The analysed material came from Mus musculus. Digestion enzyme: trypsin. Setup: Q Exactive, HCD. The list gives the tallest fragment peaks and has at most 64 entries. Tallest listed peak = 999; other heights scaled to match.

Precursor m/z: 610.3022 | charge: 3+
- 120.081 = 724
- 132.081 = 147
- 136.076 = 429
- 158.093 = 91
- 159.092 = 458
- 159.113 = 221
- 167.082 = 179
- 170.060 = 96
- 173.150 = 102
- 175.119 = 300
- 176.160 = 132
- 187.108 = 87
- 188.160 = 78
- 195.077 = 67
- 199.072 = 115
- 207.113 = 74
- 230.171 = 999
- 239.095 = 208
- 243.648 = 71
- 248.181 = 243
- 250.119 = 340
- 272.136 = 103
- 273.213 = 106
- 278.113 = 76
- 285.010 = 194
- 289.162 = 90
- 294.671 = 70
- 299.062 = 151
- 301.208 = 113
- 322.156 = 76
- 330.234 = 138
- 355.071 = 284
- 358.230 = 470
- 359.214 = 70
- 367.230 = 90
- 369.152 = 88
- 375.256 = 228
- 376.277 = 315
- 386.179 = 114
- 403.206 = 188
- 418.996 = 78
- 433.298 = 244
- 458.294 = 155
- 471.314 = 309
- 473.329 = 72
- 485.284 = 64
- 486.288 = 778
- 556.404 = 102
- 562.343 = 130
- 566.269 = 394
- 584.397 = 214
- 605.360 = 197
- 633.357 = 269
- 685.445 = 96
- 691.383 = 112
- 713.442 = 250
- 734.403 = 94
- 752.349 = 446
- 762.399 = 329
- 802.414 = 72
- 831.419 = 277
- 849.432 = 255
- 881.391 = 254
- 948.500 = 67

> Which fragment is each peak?
120.081 is imm(F); 136.076 is imm(Y); 158.093 is y_1-NH3+; 159.092 is imm(W); 159.113 is int. SV-CO; 175.119 is y_1+; 187.108 is int. SV; 230.171 is cleaved tag; 250.119 is int. YN-CO; 272.136 is y_2-NH3+; 278.113 is int. YN; 289.162 is y_2+; 330.234 is a_1+; 358.230 is b_1+; 386.179 is y_3-NH3+; 403.206 is y_3+; 458.294 is a_2+; 486.288 is b_2+; 566.269 is y_4+; 605.360 is a_3+; 633.357 is b_3+; 734.403 is a_4+; 752.349 is y_5+; 762.399 is b_4+; 831.419 is b_5-H2O+; 849.432 is b_5+; 881.391 is y_6+; 948.500 is b_6+

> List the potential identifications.
(+229.16)-QQFESVEWYNNR
Conf.: 0.99

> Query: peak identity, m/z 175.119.
The m/z 175.119 peak is y_1+, meaning the last residue (R), charge 1+.

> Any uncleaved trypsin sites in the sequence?
No site was missed.

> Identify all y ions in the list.
y1, y2, y3, y4, y5 and y6.

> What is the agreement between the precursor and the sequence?
The m/z calculates to 610.2987, so the error is +5.7 ppm.